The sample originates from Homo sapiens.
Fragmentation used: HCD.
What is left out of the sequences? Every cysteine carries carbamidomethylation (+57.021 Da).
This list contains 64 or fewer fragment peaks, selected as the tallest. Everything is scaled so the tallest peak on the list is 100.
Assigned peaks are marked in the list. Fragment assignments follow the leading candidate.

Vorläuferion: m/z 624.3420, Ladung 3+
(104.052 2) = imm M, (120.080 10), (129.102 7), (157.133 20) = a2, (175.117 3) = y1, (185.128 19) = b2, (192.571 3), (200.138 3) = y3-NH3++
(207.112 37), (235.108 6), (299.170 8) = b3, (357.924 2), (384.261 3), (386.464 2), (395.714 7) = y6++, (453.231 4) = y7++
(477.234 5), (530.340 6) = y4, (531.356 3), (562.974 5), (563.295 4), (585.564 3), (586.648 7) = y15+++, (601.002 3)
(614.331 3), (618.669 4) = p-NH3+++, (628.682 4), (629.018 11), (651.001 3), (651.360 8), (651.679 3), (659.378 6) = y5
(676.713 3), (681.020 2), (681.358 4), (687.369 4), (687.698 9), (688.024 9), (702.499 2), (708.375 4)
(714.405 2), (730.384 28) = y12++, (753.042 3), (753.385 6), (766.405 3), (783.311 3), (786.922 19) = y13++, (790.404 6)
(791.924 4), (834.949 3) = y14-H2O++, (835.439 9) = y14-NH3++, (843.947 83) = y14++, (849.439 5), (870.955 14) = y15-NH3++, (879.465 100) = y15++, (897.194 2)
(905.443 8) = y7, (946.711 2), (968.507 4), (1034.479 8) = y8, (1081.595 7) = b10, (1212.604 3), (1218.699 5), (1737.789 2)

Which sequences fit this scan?
* IANIGRLVEDMENKIR, 0.99